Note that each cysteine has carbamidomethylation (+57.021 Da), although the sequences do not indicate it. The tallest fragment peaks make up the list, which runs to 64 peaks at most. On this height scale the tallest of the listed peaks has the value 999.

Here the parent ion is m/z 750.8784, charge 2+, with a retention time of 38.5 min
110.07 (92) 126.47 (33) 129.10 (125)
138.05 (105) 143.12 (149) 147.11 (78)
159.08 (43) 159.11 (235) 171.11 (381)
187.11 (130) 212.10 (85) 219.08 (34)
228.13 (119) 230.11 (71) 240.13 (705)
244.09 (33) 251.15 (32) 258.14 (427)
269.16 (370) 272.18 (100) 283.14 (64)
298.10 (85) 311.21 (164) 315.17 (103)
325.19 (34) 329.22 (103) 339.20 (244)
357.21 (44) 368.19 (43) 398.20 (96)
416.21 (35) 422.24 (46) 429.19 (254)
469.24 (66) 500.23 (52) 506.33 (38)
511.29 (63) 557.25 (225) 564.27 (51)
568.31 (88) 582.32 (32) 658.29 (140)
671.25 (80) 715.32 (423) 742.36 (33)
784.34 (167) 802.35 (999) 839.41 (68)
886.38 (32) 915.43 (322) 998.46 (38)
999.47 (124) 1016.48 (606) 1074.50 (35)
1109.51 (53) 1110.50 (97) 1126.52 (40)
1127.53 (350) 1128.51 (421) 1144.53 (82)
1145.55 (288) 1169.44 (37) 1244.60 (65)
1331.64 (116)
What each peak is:
269.16	y2
429.19	y3
500.23	y4
557.25	y5
658.29	y6
715.32	y7
802.35	y8
915.43	y9
1016.48	y10
1144.53	y11
171.11	b2
258.14	b3
357.21	b4
251.15	y2-H2O
784.34	y8-H2O
1126.52	y11-H2O
240.13	b3-H2O
339.20	b4-H2O
568.31	b6-H2O
143.12	a2
329.22	a4
742.36	prec-NH3^2+
159.08	AS internal
159.11	SV-CO internal
187.11	SV internal
212.10	QT-H2O internal
228.13	VQ internal
230.11	QT internal
298.10	CH internal
315.17	SVQ internal
416.21	SVQT internal
110.07	H immonium
Proposed sequence: VASVQTISGTGACHL
Estimated confidence: very high
Mods: only the fixed ones
Precursor mass error: +1.3 ppm
Matched intensity: 70%
Backbone bonds with an ion: 12 of 14
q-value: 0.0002
Protein's organism: Sordaria macrospora
Measured neutral mass: 1499.742 Da
Specificity: one end was not made by the enzyme

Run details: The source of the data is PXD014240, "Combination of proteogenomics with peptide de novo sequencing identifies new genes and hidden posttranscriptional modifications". Organism(s): Sordaria macrospora. The sample: strain: R19027 (wild type); genotype: wild type; genome: PRJNA391581; material: mycelium; time: 7 days; medium: BMM liquid medium; method: trypsin digestion, pH 8. Proteolytic enzyme: trypsin.